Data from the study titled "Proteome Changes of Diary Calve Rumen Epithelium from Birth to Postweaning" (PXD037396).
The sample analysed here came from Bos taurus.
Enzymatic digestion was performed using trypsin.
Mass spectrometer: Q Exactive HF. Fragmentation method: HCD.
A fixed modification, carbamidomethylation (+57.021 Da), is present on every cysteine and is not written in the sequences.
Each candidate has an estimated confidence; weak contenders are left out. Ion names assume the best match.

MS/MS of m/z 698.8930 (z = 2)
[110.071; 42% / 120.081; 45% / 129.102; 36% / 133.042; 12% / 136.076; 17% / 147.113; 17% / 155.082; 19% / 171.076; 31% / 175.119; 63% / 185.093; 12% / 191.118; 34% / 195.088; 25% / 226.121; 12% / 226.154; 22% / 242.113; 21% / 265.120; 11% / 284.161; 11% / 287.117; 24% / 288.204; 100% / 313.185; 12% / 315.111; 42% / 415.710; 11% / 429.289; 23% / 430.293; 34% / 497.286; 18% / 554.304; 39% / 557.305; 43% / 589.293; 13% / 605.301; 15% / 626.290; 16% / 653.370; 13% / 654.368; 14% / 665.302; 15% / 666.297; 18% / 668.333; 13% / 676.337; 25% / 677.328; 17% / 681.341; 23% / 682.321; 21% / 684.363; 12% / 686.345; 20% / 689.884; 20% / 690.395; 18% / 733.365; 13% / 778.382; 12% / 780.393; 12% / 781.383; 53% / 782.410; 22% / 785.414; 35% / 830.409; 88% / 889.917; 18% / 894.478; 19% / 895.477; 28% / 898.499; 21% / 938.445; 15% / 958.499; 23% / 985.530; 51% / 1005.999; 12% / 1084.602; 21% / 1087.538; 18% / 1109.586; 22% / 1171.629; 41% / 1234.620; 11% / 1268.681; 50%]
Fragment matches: 175.119: y1, 226.154: b2, 284.161: internal-PSV, 288.204: y2, 313.185: b3, 557.305: y5, 668.333: y6-H2O, 686.345: y6, 689.884: parent-H2O^2+, 785.414: y7, 898.499: y8, 985.530: y9, 1084.602: y10, 1109.586: b11, 1171.629: y11, 1268.681: y12
Peptide call: KPSVSIVEPGDIR, very strong, 99%
Modifications: none; Monoisotopic mass: 1395.7722 Da; Backbone bonds with an ion: 10 of 12; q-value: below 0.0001; Measured neutral mass: 1395.771 Da; Order not shown by the fragments: P9-D11